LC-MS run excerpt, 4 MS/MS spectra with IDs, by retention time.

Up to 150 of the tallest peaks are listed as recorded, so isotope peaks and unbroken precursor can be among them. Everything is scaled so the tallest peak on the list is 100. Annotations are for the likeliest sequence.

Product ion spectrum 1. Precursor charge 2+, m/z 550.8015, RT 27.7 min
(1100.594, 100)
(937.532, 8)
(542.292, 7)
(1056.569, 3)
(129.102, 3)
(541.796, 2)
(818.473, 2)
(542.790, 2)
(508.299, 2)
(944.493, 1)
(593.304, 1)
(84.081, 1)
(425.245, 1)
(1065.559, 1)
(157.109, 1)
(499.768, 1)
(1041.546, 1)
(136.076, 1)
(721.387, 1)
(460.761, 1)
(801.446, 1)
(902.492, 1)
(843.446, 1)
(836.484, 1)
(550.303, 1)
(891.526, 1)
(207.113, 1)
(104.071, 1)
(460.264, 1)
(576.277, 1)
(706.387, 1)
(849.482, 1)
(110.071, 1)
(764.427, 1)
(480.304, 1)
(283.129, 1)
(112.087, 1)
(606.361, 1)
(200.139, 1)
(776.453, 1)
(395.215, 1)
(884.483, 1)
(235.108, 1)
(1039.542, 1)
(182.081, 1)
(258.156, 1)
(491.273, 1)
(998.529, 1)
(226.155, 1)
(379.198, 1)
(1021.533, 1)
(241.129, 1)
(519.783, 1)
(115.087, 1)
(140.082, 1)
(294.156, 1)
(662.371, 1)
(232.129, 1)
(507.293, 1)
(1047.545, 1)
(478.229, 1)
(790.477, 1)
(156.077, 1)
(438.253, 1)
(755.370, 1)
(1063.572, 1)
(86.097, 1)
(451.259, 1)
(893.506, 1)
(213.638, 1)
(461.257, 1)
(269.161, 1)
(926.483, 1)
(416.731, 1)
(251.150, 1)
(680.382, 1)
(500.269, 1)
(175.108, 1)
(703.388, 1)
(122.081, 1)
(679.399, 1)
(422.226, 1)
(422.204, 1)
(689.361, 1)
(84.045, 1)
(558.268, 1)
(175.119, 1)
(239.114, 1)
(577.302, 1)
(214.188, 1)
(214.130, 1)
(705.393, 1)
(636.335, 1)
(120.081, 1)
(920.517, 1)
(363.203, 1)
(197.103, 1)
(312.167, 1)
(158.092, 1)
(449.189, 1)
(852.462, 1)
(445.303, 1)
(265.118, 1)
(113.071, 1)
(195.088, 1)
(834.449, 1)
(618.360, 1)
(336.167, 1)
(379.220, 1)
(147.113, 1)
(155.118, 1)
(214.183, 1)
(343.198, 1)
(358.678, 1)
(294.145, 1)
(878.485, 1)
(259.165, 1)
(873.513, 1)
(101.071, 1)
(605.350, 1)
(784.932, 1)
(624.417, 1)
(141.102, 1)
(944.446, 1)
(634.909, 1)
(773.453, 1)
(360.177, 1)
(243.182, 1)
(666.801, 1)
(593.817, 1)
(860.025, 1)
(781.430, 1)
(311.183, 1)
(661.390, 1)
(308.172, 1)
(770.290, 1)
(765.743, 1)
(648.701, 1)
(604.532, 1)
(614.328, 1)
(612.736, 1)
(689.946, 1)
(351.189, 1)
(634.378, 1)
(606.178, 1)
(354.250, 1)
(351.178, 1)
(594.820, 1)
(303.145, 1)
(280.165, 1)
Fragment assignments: 182.081 (y1 +Y), 283.129 (y2 +T), 593.304 (y5 +PGR), 706.387 (y6 +L), 843.446 (y7 +H), 422.226 (y7^2+), 944.493 (y8 +T), 258.156 (b2 +RT), 395.215 (b3 +H), 508.299 (b4 +L), 605.350 (b5 +P), 662.371 (b6 +G), 818.473 (b7 +R), 460.264 (b8^2+ +T), 265.118 (y2-H2O), 422.204 (y3-NH3), 576.277 (y5-NH3), 689.361 (y6-NH3), 926.483 (y8-H2O), 241.129 (b2-NH3), 491.273 (b4-NH3), 801.446 (b7-NH3), 902.492 (b8-NH3), 451.259 (b8-H2O^2+), 480.304 (a4), 634.378 (a6), 790.477 (a7), 541.796 (precursor-H2O^2+), 542.292 (precursor-NH3^2+), 1100.594 (precursor), 86.097 (immonium L/I), 110.071 (immonium H), 112.087 (immonium R-NH3), 136.076 (immonium Y), 542.790 (precursor-NH3^2+ 13C)
Potential peptides:
1. RTHLPGRTY	90%
PTMs: none
Formula: C48H77N17O13
Precursor error: -0.2 ppm
Species: Homo sapiens
Measured neutral mass: 1099.588 Da
Order not fixed by the main ion series: none

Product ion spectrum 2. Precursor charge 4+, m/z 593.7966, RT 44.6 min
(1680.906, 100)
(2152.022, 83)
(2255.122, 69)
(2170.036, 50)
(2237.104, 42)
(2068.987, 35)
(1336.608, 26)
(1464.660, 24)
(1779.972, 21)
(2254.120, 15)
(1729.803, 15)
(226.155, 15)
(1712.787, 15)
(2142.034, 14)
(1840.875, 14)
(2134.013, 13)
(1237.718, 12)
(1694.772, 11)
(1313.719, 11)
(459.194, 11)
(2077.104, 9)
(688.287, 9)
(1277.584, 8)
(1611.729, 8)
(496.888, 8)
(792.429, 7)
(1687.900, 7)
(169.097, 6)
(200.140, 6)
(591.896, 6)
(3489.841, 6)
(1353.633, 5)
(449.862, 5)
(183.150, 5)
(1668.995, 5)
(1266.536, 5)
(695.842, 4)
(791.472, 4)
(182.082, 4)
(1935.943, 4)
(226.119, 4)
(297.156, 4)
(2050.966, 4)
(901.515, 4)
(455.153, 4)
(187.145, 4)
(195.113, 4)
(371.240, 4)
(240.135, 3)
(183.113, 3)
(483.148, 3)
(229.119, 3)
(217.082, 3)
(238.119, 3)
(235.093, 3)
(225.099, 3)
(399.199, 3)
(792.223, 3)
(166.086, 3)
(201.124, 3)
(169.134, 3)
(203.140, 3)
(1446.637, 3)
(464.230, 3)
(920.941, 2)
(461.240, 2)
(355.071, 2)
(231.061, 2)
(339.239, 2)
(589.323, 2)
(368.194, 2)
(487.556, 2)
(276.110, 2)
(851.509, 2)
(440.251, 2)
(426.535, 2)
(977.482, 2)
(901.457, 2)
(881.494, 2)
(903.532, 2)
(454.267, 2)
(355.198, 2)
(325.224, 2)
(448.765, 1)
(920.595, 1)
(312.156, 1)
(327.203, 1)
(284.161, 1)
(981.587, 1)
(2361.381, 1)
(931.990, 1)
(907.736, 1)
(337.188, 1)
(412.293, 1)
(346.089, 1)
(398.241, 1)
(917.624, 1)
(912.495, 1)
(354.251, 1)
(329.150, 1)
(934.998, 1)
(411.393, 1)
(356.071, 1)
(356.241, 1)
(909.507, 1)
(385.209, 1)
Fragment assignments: 203.140 (y2 +IA), 231.061 (b2 +DD), 346.089 (b3 +D), 483.148 (b4 +H), 1336.608 (b11), 1464.660 (b12 +Q), 1611.729 (b13 +F), 1712.787 (b14 +T), 1840.875 (b15 +K), 920.941 (b15^2+), 977.482 (b16^2+ +I), 2068.987 (b17 +D), 2170.036 (b18 +T), 1694.772 (b14-H2O), 1935.943 (b16-H2O), 2050.966 (b17-H2O), 2152.022 (b18-H2O), 455.153 (a4), 2142.034 (a18)
Potential peptides:
1. DDDHGVKFREHQFTKIDTIA	99%
PTMs: none
Formula: C104H158N30O34
Precursor error: +0.7 ppm
Species: Homo sapiens
Measured neutral mass: 2371.157 Da
Order not fixed by the main ion series: G5-H11, I19-A20

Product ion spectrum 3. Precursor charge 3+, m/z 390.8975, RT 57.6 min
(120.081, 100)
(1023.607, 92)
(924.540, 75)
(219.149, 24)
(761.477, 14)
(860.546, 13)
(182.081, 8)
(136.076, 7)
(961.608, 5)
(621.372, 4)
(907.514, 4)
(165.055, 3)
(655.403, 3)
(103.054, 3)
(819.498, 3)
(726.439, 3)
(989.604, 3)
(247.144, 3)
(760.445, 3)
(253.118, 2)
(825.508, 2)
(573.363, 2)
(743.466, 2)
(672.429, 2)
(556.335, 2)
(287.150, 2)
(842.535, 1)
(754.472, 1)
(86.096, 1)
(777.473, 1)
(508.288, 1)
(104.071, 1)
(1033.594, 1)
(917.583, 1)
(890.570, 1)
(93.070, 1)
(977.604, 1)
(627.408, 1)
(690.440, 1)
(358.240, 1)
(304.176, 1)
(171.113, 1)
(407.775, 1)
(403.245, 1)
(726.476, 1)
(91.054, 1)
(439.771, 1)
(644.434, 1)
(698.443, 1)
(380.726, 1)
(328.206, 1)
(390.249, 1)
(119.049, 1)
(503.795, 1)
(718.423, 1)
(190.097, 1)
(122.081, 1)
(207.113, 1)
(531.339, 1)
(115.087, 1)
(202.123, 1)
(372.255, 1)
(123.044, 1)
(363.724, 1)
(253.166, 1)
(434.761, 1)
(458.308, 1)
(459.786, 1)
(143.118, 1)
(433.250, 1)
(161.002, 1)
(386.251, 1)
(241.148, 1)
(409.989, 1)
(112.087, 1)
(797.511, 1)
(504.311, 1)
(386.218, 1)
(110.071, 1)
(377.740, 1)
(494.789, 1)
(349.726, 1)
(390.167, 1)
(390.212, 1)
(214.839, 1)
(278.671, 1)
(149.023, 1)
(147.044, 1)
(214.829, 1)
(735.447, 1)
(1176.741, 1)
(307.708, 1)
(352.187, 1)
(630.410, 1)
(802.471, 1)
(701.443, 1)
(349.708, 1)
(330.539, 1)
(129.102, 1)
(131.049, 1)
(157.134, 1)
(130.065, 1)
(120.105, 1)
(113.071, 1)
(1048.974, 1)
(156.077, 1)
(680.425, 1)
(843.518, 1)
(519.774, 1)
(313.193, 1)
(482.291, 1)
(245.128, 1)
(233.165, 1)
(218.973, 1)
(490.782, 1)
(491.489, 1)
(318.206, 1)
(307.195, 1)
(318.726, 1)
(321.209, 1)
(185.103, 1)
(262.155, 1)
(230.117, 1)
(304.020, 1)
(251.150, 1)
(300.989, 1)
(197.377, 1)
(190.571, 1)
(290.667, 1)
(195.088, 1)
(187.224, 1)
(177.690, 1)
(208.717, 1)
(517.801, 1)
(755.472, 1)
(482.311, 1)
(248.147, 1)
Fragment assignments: 182.081 (y1 +Y), 253.118 (y2 +A), 352.187 (y3 +V), 508.288 (y4 +R), 621.372 (y5 +I), 777.473 (y6 +R), 924.540 (y7 +F), 1023.607 (y8 +V), 247.144 (b2 +FV), 819.498 (b6), 459.786 (b7^2+ +V), 989.604 (b8 +A), 760.445 (y6-NH3), 380.726 (y6-NH3^2+), 907.514 (y7-NH3), 503.795 (y8-NH3^2+), 802.471 (b6-NH3), 219.149 (a2), 961.608 (a8), 143.118 (internal VA-CO), 171.113 (internal VA), 304.176 (internal FR), 403.245 (internal VFR), 573.363 (internal FRIR), 86.096 (immonium L/I), 112.087 (immonium R-NH3), 120.081 (immonium F), 136.076 (immonium Y), 248.147 (b2 13C)
Potential peptides:
1. FVFRIRVAY	99%
PTMs: none
Formula: C58H87N15O11
Precursor error: -0.2 ppm
Species: Homo sapiens
Measured neutral mass: 1169.671 Da
Order not fixed by the main ion series: none

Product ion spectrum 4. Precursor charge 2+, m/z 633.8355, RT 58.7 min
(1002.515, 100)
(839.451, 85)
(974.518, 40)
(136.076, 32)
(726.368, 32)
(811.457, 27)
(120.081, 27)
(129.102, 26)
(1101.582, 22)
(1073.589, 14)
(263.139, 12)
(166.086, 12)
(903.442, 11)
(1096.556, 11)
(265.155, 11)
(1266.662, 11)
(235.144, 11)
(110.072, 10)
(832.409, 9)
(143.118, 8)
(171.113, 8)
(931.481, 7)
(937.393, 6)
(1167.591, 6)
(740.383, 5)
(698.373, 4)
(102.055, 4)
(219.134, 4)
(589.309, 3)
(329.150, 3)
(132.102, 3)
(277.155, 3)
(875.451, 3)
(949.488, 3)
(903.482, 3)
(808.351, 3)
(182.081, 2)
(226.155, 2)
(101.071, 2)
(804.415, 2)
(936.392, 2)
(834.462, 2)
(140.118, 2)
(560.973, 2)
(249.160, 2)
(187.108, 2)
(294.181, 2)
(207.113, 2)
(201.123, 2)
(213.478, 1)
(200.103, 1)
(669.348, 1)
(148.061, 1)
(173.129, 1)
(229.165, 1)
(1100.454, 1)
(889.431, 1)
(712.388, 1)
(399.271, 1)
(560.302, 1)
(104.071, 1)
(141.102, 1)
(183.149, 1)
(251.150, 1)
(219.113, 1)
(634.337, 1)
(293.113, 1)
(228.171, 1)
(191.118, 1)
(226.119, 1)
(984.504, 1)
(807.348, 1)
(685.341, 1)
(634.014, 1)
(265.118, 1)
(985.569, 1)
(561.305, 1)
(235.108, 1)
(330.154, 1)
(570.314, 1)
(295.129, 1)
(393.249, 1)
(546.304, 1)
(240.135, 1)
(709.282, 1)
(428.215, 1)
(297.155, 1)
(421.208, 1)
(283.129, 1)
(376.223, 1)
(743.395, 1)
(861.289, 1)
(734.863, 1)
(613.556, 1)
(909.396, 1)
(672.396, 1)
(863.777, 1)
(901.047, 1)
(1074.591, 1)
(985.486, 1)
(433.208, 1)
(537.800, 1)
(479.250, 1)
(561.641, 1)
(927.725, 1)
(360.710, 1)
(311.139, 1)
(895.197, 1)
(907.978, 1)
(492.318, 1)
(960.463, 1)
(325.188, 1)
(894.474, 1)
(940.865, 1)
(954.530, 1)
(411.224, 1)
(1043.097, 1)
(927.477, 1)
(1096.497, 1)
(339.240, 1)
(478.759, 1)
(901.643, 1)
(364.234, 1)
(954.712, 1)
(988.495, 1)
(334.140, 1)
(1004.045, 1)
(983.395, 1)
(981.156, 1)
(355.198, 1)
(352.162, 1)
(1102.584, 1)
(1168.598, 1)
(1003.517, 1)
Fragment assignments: 166.086 (y1 +F), 265.155 (y2 +V), 428.215 (y3 +Y), 834.462 (y6 +RHL), 949.488 (y7 +D), 1096.556 (y8 +F), 1167.591 (y9 +A), 171.113 (b2 +VA), 433.208 (b4 +FD), 589.309 (b5 +R), 726.368 (b6 +H), 839.451 (b7 +L), 1002.515 (b8 +Y), 1101.582 (b9 +V), 931.481 (y7-H2O), 411.224 (b7-H2O^2+), 984.504 (b8-H2O), 985.486 (b8-NH3), 143.118 (a2), 698.373 (a6), 811.457 (a7), 974.518 (a8), 1073.589 (a9), 1266.662 (precursor), 191.118 (internal AF-CO), 219.113 (internal AF), 235.144 (internal YV-CO), 249.160 (internal LY-CO), 251.150 (internal HL), 263.139 (internal YV), 277.155 (internal LY), 334.140 (internal AFD), 376.223 (internal LYV), 570.314 (internal RHLY), 110.072 (immonium H), 120.081 (immonium F), 136.076 (immonium Y), 1003.517 (b8 13C), 1074.591 (a9 13C), 1102.584 (b9 13C), 1168.598 (y9 13C)
Potential peptides:
1. VAFDRHLYVF	99%
PTMs: none
Formula: C62H87N15O14
Precursor error: +0.6 ppm
Species: Homo sapiens
Measured neutral mass: 1265.656 Da
Order not fixed by the main ion series: none

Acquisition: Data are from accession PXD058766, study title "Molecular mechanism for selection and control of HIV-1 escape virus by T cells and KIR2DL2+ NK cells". The study covers Homo sapiens and Human immunodeficiency virus 1. HLA class I-peptide complexes immunoprecipitated with W6/32 from infected cells, acid-eluted, RP-HPLC pre-fractionated into odd/even pools; nanoLC C18 60 min gradient, Q Exactive HF-X DDA, HCD. Recorded for this sample: strain: CD4.221-C*12:02; material: B lymphoblastoid cells; treatment: HIV-1 NL4-3 PolV472A infection; genotype: virus Pol V472A mutant; time: 3 days post infection; extract: HLA class I peptides (W6/32 immunoprecipitation); fraction: even fraction pool. These peptides were analyzed without prior protease digestion.